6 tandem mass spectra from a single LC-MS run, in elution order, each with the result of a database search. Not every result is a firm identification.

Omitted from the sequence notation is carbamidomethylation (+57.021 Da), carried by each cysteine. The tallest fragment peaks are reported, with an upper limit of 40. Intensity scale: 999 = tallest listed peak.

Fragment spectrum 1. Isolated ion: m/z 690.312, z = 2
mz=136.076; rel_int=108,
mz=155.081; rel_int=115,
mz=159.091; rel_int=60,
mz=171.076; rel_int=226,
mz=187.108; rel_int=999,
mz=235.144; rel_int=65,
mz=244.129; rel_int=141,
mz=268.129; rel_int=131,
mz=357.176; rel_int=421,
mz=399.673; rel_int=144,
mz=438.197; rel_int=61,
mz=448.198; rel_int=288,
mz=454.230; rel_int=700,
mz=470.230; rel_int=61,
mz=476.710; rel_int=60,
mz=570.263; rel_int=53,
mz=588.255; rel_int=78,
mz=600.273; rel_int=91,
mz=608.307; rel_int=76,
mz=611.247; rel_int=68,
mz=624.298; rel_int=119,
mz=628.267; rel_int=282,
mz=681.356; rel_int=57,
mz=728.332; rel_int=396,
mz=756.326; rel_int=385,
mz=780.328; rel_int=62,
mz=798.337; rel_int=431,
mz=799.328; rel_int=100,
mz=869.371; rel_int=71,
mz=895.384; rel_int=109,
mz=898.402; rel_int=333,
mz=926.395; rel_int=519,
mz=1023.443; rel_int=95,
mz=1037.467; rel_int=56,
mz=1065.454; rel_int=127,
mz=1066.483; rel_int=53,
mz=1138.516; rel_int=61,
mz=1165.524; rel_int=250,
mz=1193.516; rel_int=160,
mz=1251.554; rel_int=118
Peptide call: unidentified

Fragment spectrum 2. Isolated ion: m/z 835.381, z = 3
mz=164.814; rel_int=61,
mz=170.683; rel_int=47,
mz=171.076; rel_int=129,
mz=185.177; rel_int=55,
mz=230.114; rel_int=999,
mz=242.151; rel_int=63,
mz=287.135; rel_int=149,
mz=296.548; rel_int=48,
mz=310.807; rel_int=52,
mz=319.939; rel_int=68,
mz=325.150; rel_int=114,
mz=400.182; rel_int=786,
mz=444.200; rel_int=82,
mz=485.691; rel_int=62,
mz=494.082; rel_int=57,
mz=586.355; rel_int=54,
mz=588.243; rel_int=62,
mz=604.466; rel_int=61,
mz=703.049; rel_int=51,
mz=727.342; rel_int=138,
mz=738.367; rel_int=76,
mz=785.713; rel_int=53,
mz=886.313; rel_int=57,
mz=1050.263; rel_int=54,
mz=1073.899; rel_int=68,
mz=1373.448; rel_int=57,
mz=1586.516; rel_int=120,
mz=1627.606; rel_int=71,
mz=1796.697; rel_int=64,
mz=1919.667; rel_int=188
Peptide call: unknown

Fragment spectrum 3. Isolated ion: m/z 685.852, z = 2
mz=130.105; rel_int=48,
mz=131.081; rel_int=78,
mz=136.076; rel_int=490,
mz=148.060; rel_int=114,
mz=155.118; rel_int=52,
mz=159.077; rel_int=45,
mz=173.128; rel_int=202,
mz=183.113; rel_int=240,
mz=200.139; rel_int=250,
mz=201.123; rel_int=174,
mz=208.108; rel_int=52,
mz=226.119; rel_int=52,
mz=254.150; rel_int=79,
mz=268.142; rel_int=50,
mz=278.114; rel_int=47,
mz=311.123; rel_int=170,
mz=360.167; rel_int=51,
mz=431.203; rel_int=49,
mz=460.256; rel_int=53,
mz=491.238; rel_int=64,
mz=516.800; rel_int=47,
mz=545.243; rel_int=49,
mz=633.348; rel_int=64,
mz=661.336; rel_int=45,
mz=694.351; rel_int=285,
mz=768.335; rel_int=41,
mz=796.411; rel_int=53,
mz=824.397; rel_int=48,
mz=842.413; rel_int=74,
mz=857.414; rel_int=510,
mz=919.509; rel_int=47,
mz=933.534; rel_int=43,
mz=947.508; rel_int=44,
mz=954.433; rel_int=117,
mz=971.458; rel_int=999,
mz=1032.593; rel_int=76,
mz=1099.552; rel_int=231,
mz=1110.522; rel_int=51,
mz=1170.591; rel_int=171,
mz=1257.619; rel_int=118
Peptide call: LSAKNYGRAVYE (90%)
Formula: C61H95N17O19 | Monoisotopic mass: 1369.6990 Da
Peak annotations:
mz=130.105; rel_int=48; label=?,
mz=131.081; rel_int=78; label=int. SA-CO,
mz=136.076; rel_int=490; label=Y immonium,
mz=148.060; rel_int=114; label=y1,
mz=155.118; rel_int=52; label=?,
mz=159.077; rel_int=45; label=int. SA,
mz=173.128; rel_int=202; label=a2,
mz=183.113; rel_int=240; label=b2-H2O,
mz=200.139; rel_int=250; label=int. AK,
mz=201.123; rel_int=174; label=b2,
mz=208.108; rel_int=52; label=?,
mz=226.119; rel_int=52; label=?,
mz=254.150; rel_int=79; label=b3-H2O,
mz=268.142; rel_int=50; label=?,
mz=278.114; rel_int=47; label=int. NY,
mz=311.123; rel_int=170; label=y2,
mz=360.167; rel_int=51; label=?,
mz=431.203; rel_int=49; label=?,
mz=460.256; rel_int=53; label=?,
mz=491.238; rel_int=64; label=int. NYGR,
mz=516.800; rel_int=47; label=?,
mz=545.243; rel_int=49; label=?,
mz=633.348; rel_int=64; label=?,
mz=661.336; rel_int=45; label=?,
mz=694.351; rel_int=285; label=y6,
mz=768.335; rel_int=41; label=?,
mz=796.411; rel_int=53; label=?,
mz=824.397; rel_int=48; label=?,
mz=842.413; rel_int=74; label=?,
mz=857.414; rel_int=510; label=y7,
mz=919.509; rel_int=47; label=?,
mz=933.534; rel_int=43; label=?,
mz=947.508; rel_int=44; label=?,
mz=954.433; rel_int=117; label=y8-NH3,
mz=971.458; rel_int=999; label=y8,
mz=1032.593; rel_int=76; label=?,
mz=1099.552; rel_int=231; label=y9,
mz=1110.522; rel_int=51; label=?,
mz=1170.591; rel_int=171; label=y10,
mz=1257.619; rel_int=118; label=y11

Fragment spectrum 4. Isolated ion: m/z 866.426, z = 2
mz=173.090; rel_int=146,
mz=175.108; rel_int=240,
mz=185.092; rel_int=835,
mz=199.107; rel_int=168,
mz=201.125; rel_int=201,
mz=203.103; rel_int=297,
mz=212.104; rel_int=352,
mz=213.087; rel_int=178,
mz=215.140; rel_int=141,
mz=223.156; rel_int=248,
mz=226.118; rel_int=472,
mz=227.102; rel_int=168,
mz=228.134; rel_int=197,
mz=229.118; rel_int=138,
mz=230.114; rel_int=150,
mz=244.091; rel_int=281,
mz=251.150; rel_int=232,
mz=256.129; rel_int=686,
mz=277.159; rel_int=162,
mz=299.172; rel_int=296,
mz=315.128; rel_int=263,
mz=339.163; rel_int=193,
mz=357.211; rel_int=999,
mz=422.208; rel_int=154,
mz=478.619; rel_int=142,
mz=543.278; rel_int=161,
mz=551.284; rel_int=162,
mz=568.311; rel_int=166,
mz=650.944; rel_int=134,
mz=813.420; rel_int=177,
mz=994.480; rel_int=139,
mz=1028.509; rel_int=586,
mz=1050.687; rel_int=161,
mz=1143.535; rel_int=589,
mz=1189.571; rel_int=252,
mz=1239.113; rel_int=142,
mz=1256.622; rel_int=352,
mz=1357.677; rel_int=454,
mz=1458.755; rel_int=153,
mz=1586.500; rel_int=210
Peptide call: TTATTLDNTNRPIQDA (90%)
Formula: C70H118N22O29 | Monoisotopic mass: 1730.8435 Da | Source protein: Putative tripeptidyl-peptidase II (11436744, G7KU92) | Position in protein: 619-634
Peak annotations:
mz=173.090; rel_int=146; label=int. TA,
mz=175.108; rel_int=240; label=a2,
mz=185.092; rel_int=835; label=b2-H2O,
mz=199.107; rel_int=168; label=?,
mz=201.125; rel_int=201; label=int. LD-CO,
mz=203.103; rel_int=297; label=b2,
mz=212.104; rel_int=352; label=?,
mz=213.087; rel_int=178; label=?,
mz=215.140; rel_int=141; label=int. TL,
mz=223.156; rel_int=248; label=?,
mz=226.118; rel_int=472; label=?,
mz=227.102; rel_int=168; label=?,
mz=228.134; rel_int=197; label=?,
mz=229.118; rel_int=138; label=int. LD,
mz=230.114; rel_int=150; label=?,
mz=244.091; rel_int=281; label=int. QD,
mz=251.150; rel_int=232; label=?,
mz=256.129; rel_int=686; label=b3-H2O,
mz=277.159; rel_int=162; label=?,
mz=299.172; rel_int=296; label=?,
mz=315.128; rel_int=263; label=y3-H2O,
mz=339.163; rel_int=193; label=?,
mz=357.211; rel_int=999; label=?,
mz=422.208; rel_int=154; label=?,
mz=478.619; rel_int=142; label=?,
mz=543.278; rel_int=161; label=y5,
mz=551.284; rel_int=162; label=?,
mz=568.311; rel_int=166; label=?,
mz=650.944; rel_int=134; label=?,
mz=813.420; rel_int=177; label=y7,
mz=994.480; rel_int=139; label=?,
mz=1028.509; rel_int=586; label=y9,
mz=1050.687; rel_int=161; label=?,
mz=1143.535; rel_int=589; label=y10,
mz=1189.571; rel_int=252; label=b11,
mz=1239.113; rel_int=142; label=?,
mz=1256.622; rel_int=352; label=y11,
mz=1357.677; rel_int=454; label=y12,
mz=1458.755; rel_int=153; label=?,
mz=1586.500; rel_int=210; label=?

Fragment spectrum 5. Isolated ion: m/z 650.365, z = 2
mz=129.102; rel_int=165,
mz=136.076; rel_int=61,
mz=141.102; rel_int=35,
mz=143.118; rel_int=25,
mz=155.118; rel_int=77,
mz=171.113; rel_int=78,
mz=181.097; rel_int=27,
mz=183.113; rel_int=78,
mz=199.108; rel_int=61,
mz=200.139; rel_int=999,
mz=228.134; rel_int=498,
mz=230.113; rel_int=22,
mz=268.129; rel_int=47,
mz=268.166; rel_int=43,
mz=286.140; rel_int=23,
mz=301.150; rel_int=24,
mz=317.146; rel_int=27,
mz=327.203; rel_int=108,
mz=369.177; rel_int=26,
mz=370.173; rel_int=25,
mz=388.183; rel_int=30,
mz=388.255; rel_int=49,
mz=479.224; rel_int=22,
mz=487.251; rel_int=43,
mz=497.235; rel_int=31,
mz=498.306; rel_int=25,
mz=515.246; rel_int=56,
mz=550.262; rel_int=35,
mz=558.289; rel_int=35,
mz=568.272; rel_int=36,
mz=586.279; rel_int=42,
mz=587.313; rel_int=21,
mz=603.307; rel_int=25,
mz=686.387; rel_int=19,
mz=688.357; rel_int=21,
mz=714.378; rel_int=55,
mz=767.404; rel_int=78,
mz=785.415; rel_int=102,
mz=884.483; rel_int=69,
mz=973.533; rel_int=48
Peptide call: no peptide assigned

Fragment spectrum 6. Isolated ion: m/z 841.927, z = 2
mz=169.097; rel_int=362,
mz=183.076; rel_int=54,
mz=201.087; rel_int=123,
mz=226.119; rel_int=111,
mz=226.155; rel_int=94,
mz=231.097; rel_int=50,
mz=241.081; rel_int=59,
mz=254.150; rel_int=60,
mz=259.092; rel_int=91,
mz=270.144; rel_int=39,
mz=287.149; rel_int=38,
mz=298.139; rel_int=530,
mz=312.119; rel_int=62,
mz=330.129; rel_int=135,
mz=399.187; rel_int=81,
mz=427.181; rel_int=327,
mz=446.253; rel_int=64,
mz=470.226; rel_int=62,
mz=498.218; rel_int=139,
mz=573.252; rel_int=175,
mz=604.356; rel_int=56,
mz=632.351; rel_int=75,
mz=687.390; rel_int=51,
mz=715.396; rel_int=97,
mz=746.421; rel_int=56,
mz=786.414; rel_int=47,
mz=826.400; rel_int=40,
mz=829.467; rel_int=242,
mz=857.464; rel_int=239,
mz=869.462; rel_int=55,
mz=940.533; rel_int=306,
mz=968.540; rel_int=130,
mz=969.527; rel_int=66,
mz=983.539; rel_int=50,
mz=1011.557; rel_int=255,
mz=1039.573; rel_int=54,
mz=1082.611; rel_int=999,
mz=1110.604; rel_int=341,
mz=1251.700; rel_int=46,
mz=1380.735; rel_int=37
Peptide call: AAFRVSPQPGVPAEEAG (90%)
Formula: C74H115N21O24 | Monoisotopic mass: 1681.8424 Da
Peak annotations:
mz=169.097; rel_int=362; label=?,
mz=183.076; rel_int=54; label=?,
mz=201.087; rel_int=123; label=?,
mz=226.119; rel_int=111; label=?,
mz=226.155; rel_int=94; label=?,
mz=231.097; rel_int=50; label=?,
mz=241.081; rel_int=59; label=?,
mz=254.150; rel_int=60; label=int. PGV,
mz=259.092; rel_int=91; label=?,
mz=270.144; rel_int=39; label=?,
mz=287.149; rel_int=38; label=?,
mz=298.139; rel_int=530; label=int. PAE,
mz=312.119; rel_int=62; label=int. AEE-H2O,
mz=330.129; rel_int=135; label=int. AEE,
mz=399.187; rel_int=81; label=?,
mz=427.181; rel_int=327; label=int. PAEE,
mz=446.253; rel_int=64; label=b4,
mz=470.226; rel_int=62; label=?,
mz=498.218; rel_int=139; label=int. PAEEA,
mz=573.252; rel_int=175; label=y6,
mz=604.356; rel_int=56; label=a6,
mz=632.351; rel_int=75; label=b6,
mz=687.390; rel_int=51; label=?,
mz=715.396; rel_int=97; label=?,
mz=746.421; rel_int=56; label=?,
mz=786.414; rel_int=47; label=?,
mz=826.400; rel_int=40; label=y9,
mz=829.467; rel_int=242; label=a8,
mz=857.464; rel_int=239; label=b8,
mz=869.462; rel_int=55; label=?,
mz=940.533; rel_int=306; label=?,
mz=968.540; rel_int=130; label=?,
mz=969.527; rel_int=66; label=?,
mz=983.539; rel_int=50; label=?,
mz=1011.557; rel_int=255; label=?,
mz=1039.573; rel_int=54; label=?,
mz=1082.611; rel_int=999; label=a11,
mz=1110.604; rel_int=341; label=b11,
mz=1251.700; rel_int=46; label=?,
mz=1380.735; rel_int=37; label=?

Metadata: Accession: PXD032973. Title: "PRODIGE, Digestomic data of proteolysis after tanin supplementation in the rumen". The sample analysed here came from Medicago x varia. The study examines how tannin supplementation affects the fate of dietary alfalfa protein along the ruminant digestive tract, using a dynamic in vitro digester under controlled conditions. Peptides and proteins released during digestion were identified by high-resolution LC-MS/MS with label-free quantitation. Sample preparation did not include digestion with a protease.